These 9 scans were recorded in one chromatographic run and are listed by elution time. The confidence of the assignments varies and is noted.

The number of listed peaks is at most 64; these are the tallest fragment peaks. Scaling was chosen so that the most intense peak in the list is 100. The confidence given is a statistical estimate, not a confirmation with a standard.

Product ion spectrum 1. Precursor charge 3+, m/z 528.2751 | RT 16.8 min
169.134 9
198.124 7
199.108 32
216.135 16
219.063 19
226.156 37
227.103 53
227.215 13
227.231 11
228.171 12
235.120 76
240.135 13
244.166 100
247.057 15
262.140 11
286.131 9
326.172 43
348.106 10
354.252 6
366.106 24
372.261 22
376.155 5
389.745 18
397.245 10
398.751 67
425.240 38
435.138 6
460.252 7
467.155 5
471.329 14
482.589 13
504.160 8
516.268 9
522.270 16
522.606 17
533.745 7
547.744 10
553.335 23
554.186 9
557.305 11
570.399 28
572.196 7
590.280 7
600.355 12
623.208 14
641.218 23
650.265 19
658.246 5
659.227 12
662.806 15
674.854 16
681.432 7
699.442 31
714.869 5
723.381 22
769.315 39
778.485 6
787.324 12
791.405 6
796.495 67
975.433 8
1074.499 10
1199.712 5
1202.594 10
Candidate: HPC[+45.9877]TSSKPEVVKPK, probable
Species: Danio rerio
Peak identities: int. SK-H2O at 198.12, int. PE-CO at 199.11, int. SK at 216.14, int. PC[+45.9877]-CO at 219.06, y2-H2O at 226.16, int. PE at 227.10, int. VK at 228.17, b2 at 235.12, y2 at 244.17, int. PC[+45.9877] at 247.06, int. PEV at 326.17, int. PC[+45.9877]T at 348.11, y3-H2O at 354.25, b3-H2O at 366.11, y3 at 372.26, y7-H2O++ at 389.75, y7++ at 398.75, int. PEVV at 425.24, int. PC[+45.9877]TS at 435.14, b4-H2O at 467.16, y4 at 471.33, y13+++ at 482.59, parent-H2O+++ at 522.27, parent-H2O+++ 13C at 522.61, b10-H2O++ at 547.74, int. PEVVK at 553.34, b5-H2O at 554.19, y5 at 570.40, b5 at 572.20, y11++ at 600.36, b6-H2O at 641.22, int. PC[+45.9877]TSSK at 650.27, b6 at 659.23, y12++ at 674.85, y6-H2O at 681.43, y6 at 699.44, y13-NH3++ at 714.87, y13++ at 723.38, b7-H2O at 769.32, y7-H2O at 778.49, b7 at 787.32, y7 at 796.50, y11 at 1199.71

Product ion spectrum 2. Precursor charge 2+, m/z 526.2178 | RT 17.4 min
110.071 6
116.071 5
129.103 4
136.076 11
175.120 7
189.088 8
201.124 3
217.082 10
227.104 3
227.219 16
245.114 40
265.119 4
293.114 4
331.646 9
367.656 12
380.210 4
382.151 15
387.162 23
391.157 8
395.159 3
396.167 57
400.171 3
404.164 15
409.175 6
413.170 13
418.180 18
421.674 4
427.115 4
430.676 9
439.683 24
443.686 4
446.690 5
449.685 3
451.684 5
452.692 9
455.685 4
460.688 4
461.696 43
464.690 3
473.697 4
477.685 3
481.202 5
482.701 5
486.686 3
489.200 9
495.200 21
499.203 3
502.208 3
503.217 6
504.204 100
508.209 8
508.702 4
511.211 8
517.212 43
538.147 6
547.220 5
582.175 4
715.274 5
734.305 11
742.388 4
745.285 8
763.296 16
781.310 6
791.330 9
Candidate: SETPEPKPE and a calcium ion in place of two protons (+37.947 Da), position not fixed by the fragments, probable
Species: Danio rerio
Peak identities: a2 at 189.09, b2 at 217.08, y2-H2O at 227.10, y2 at 245.11, y6++ at 367.66, b7-H2O++ at 395.16, b7++ at 404.16, y7-H2O++ at 409.18, y7++ at 418.18, b8-H2O++ at 443.69, b8++ at 452.69, y8-H2O++ at 473.70, y8++ at 482.70, parent-H2O++ at 517.21, b5 at 582.18, y6 at 734.31

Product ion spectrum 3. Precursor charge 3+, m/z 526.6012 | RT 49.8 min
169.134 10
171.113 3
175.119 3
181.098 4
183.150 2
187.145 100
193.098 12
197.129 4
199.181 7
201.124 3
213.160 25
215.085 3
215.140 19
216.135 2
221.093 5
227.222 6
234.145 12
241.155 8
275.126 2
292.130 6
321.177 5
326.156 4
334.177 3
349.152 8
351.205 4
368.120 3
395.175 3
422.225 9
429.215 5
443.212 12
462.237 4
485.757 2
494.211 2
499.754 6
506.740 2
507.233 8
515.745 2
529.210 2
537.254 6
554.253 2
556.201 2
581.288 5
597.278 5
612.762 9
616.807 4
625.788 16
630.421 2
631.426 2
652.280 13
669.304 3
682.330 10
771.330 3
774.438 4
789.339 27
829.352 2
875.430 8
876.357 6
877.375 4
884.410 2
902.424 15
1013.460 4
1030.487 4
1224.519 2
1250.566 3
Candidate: TLIGYQLHDDTSSK, favoured
Peak identities: int. IG at 171.11, a2 at 187.15, int. GY-CO at 193.10, b2-H2O at 197.13, b2 at 215.14, y2-H2O at 216.14, int. GY at 221.09, y2 at 234.15, int. YQ at 292.13, y3 at 321.18, int. IGY at 334.18, int. GYQ at 349.15, int. HDD at 368.12, y7++ at 395.18, y4 at 422.23, int. IGYQ at 462.24, y9-H2O++ at 506.74, y9-NH3++ at 507.23, y9++ at 515.75, y5 at 537.25, y10++ at 597.28, y11++ at 625.79, y6 at 652.28, y12++ at 682.33, y7-H2O at 771.33, y7 at 789.34, y8-H2O at 884.41, y8 at 902.42, y9-NH3 at 1013.46, y9 at 1030.49, y11 at 1250.57

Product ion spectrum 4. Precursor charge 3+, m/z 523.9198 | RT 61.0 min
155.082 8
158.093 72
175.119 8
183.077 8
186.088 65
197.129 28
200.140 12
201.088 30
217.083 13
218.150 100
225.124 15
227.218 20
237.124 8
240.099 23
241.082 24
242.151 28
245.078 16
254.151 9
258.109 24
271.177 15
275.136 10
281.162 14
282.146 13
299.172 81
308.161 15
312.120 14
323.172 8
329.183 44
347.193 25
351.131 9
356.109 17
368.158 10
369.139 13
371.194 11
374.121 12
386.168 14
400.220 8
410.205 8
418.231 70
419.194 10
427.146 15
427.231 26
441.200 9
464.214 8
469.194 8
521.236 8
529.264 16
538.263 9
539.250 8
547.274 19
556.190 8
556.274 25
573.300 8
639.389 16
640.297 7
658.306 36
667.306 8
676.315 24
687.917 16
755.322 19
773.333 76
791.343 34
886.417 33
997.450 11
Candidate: unidentified

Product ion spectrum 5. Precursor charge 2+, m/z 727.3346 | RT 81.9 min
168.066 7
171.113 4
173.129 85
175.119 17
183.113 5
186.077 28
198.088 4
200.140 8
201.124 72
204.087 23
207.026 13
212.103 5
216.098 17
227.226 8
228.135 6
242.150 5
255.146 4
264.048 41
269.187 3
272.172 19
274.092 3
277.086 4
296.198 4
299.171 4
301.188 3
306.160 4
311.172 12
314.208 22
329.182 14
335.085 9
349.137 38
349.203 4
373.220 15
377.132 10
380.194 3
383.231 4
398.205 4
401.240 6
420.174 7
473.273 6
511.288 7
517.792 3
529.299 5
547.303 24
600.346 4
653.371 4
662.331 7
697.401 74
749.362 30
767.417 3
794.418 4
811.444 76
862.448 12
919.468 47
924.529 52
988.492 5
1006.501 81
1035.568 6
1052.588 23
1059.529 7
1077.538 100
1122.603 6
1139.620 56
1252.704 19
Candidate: C[+45.9877]GGIASGLSDQLMR, probable
Species: Danio rerio
Peak identities: y1 at 175.12, int. ASG-H2O at 198.09, b2 at 207.03, int. ASG at 216.10, int. GGI at 228.14, int. GIA at 242.15, b3 at 264.05, int. GGIA at 299.17, y2 at 306.16, int. GIAS at 329.18, a4 at 349.14, b4 at 377.13, y4 at 547.30, y5 at 662.33, y6 at 749.36, y7 at 862.45, y8 at 919.47, y9-H2O at 988.49, y9 at 1006.50, y10-H2O at 1059.53, y10 at 1077.54

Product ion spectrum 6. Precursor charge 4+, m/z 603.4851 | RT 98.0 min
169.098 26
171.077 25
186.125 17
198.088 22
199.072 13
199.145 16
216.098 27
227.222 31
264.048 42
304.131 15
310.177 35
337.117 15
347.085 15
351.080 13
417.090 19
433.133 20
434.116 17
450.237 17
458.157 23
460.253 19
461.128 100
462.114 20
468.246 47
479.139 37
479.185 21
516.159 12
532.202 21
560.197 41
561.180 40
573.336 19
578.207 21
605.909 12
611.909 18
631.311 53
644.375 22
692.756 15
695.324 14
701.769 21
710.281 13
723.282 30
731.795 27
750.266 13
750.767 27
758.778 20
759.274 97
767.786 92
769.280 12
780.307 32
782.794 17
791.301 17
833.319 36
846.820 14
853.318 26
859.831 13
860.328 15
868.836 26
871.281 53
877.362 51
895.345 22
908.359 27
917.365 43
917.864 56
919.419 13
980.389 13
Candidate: QSC[Methylthio]NVPATNSVFSDPC[Methylthio]YGTYK and a calcium ion in place of two protons (+37.947 Da), position not fixed by the fragments, uncertain
Peak identities: int. PA at 169.10, b2-H2O at 198.09, b2-NH3 at 199.07, b2 at 216.10, int. C[+45.9877]N at 264.05, y2 at 310.18, b3-H2O at 347.09, int. SC[+45.9877]N at 351.08, y4-H2O at 450.24, b4-H2O at 461.13, b4-NH3 at 462.11, y4 at 468.25, b4 at 479.14, b5-H2O at 560.20, b5-NH3 at 561.18, b5 at 578.21, y5 at 631.31, y6 at 780.31, y13++ at 782.79, y14++ at 833.32, y15-H2O++ at 859.83, y7-NH3 at 860.33, y15++ at 868.84, y7 at 877.36, y16-H2O++ at 908.36, y16++ at 917.37, y16++ 13C at 917.86

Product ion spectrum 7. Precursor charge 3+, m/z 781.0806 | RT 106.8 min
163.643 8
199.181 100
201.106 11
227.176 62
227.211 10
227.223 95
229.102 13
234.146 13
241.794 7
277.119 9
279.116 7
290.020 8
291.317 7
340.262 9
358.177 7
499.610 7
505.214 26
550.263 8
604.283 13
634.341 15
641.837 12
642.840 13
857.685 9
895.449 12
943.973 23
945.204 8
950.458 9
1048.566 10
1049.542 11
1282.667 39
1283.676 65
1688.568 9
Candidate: LLLDPMFEVPHSDIVSVDVSK as its M+1 isotope, probable
Mods: none
Backbone bonds with an ion: 5 of 20
Species: Danio rerio
Peak identities: a2 at 199.18, b2 at 227.18, y2 at 234.15, b3 at 340.26, int. PMFE at 505.21, int. PHSDI at 550.26, int. PMFEV at 604.28, y6 at 634.34, y12++ at 641.84, y12 at 1282.67, y12 13C at 1283.68

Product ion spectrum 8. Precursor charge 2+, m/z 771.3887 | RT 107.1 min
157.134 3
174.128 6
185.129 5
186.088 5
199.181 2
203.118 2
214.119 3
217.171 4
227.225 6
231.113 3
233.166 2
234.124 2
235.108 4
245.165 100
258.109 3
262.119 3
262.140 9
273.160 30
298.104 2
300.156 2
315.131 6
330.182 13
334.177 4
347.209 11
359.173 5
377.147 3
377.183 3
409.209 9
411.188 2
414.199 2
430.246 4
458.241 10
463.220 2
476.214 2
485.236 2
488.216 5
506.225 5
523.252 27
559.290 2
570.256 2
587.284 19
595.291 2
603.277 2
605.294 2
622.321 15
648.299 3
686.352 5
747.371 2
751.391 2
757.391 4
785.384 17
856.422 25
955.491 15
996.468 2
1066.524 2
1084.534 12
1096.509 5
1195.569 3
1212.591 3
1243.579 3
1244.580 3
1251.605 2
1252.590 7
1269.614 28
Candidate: [Delta:H(2)C(2)]-VFGQEVAYVNFDK, favoured
Peak identities: int. GQ at 186.09, int. VN at 214.12, int. NF-CO at 234.12, int. AY at 235.11, a2 at 245.17, int. QE at 258.11, int. NF at 262.12, y2 at 262.14, b2 at 273.16, int. EVA at 300.16, int. GQE at 315.13, b3 at 330.18, int. VAY at 334.18, int. NFD at 377.15, int. YVN at 377.18, y3 at 409.21, int. GQEV at 414.20, a4 at 430.25, b4 at 458.24, int. EVAY at 463.22, int. VNFD at 476.21, y4-NH3 at 506.23, y4 at 523.25, a5 at 559.29, b5-NH3 at 570.26, b5 at 587.28, y5-NH3 at 605.29, y5 at 622.32, b6 at 686.35, b7 at 757.39, y6 at 785.38, y7 at 856.42, y8 at 955.49, y9-H2O at 1066.52, y9 at 1084.53, y10-NH3 at 1195.57, y10 at 1212.59, y11-H2O at 1251.61, y11-NH3 at 1252.59, y11 at 1269.61

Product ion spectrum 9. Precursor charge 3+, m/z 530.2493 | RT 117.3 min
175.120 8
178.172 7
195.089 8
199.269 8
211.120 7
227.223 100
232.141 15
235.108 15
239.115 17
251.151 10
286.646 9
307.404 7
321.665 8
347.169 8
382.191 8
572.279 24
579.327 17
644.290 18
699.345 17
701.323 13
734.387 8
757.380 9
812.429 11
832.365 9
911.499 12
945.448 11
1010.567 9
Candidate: DFMHLIMEAT[Dehydrated]ADGR, favoured
Peak identities: y1 at 175.12, y2 at 232.14, a2 at 235.11, y6++ at 286.65, y3 at 347.17, int. MHL at 382.19, y6 at 572.28, b5 at 644.29, y7 at 701.32, b6 at 757.38, y8 at 832.37, y9 at 945.45

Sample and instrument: Origin (species): Danio rerio. The study asks how the germline-specific cap-binding protein eIF4E1b stores and represses maternal mRNAs in zebrafish. Interaction partners were identified by anti-GFP immunoprecipitation with mass spectrometry from oocytes and embryos expressing GFP-tagged eIF4E1b or eIF4E1c, with wild-type lysates as bead controls. TMT proteomics of embryo stages and proteomics of mutant gonads were also performed. Peptides were produced with trypsin as the protease. Fragmented using HCD.